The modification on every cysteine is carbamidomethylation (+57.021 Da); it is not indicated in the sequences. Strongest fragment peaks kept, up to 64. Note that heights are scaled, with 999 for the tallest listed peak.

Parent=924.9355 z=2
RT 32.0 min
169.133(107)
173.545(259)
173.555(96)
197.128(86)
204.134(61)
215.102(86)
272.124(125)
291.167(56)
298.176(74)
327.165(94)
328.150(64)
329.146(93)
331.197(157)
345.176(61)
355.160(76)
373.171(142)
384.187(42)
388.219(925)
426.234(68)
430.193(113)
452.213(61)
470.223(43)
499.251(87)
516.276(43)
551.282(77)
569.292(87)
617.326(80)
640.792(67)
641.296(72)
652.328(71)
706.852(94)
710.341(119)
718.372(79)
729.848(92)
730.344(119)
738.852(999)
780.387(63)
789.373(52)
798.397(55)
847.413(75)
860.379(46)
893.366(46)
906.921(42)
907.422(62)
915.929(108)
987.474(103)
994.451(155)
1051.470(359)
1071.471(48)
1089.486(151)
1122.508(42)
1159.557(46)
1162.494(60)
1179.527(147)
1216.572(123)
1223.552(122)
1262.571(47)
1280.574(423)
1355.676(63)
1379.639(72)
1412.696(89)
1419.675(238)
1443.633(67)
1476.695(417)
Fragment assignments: nothing assigned
Sequence: no confident match
Observed mass: 1847.856 Da

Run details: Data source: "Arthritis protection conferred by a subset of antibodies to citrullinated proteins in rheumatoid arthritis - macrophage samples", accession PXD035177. The biological source of the sample is Mus musculus. Conditions of this sample: material: macrophage protein extract; treatment: LPS stimulation overnight; dose: 500 ng/ml LPS; extract: immunoprecipitation with biotinylated monoclonal antibody. The protease used was trypsin. Acquired on Orbitrap Fusion Lumos with HCD.